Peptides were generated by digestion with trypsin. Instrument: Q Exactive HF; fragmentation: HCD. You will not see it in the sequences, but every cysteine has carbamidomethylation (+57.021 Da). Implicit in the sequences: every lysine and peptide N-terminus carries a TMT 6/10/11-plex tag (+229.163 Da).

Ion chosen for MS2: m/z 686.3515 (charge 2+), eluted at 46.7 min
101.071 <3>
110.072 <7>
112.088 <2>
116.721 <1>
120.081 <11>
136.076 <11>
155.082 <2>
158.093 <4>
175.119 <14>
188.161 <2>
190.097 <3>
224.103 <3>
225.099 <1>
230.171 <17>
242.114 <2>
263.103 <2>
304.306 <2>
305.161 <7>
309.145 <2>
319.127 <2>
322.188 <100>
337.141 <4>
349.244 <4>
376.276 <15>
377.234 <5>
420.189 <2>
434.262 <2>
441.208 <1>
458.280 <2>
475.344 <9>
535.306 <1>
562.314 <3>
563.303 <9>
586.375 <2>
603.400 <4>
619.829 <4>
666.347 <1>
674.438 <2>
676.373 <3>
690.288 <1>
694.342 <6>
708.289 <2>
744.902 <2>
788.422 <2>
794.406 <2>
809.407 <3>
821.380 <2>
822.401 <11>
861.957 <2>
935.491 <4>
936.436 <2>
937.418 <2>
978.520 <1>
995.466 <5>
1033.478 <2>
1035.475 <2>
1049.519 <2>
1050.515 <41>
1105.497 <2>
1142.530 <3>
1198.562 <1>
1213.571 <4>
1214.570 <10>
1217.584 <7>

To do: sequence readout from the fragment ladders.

The precursor sits at m/z 686.3515 with charge 2+, so the neutral mass is 1370.688 Da.

The y series is read from the C-terminus and starts from water plus a proton (19.018):
y1 175.119: +156.101 = R
y2 322.188: +147.069 = F
y ion 809.407: +487.219 = a stretch of undetermined residues
y ion 995.466: +186.059 = maybe A + D, or E + G; order not shown
Taking the last y ion from MH+ leaves 376.23 = F with the terminal +229.16

Stepping through the b ions from the N-terminus, beginning from a proton (1.007):
b1 377.234: +376.227 = F with the terminal +229.16
b2 434.262: +57.028 = G
b3 563.303: +129.041 = E
b4 694.342: +131.039 = M
b5 822.401: +128.059 = Q
b6 935.491: +113.090 = L/I
b7 1050.515: +115.024 = D
From the last b ion to the whole peptide (MH+ - H2O): 303.17 = maybe F + R; order not shown

Answer: the peptide is FGEMQLDFR, with calculated mass 1370.686 Da. Caveat: nothing in these steps tells L from I.

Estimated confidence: near certain
Peak assignments: 101.071 immonium Q | 112.088 immonium R-NH3 | 120.081 immonium F | 158.093 y1-NH3+ | 175.119 y1+ | 230.171 intact tag | 263.103 int(DF) | 305.161 y2-NH3+ | 322.188 y2+ | 349.244 a1+ | 377.234 b1+ | 420.189 y3-NH3+ | 434.262 b2+ | 535.306 a3+ | 563.303 b3+ | 666.347 a4+ | 694.342 b4+ | 794.406 a5+ | 809.407 y6+ | 822.401 b5+ | 935.491 b6+ | 995.466 y8+ | 1033.478 b7-NH3+ | 1050.515 b7+